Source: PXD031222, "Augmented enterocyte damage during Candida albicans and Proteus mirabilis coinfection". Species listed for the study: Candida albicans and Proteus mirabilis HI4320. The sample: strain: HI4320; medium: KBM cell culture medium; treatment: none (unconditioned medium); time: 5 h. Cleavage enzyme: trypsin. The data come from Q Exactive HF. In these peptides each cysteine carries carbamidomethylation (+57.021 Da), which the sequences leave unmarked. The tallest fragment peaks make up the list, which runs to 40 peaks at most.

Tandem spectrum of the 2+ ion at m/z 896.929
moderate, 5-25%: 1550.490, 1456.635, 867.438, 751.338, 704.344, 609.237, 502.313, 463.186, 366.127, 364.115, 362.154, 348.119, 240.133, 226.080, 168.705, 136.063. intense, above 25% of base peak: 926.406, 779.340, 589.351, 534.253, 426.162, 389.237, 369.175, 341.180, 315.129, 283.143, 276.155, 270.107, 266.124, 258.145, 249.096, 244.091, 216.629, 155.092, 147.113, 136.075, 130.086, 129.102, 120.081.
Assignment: HQNNDGLFYDSIIEK, almost certain, 99%
Modified residues: none
Calculated monoisotopic mass: 1791.8428 Da
Explained intensity: 64%
Bonds covered: 8 of 14
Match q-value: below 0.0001
From protein: O antigen biosynthesis protein (PMI3193, B4F149)
Annotation:
Y immonium: 136.075
F immonium: 120.081
b2: 266.124
y1: 147.113
y1-17: 130.086
y2-18: 258.145
b7: 779.340
y1-18: 129.102
b8: 926.406
b2-17: 249.096
y2: 276.155
y3: 389.237
internal-FYD: 426.162
y5: 589.351
b5: 609.237
y7: 867.438
internal-YDS-18: 348.119
b3-18: 362.154
internal-YDS: 366.127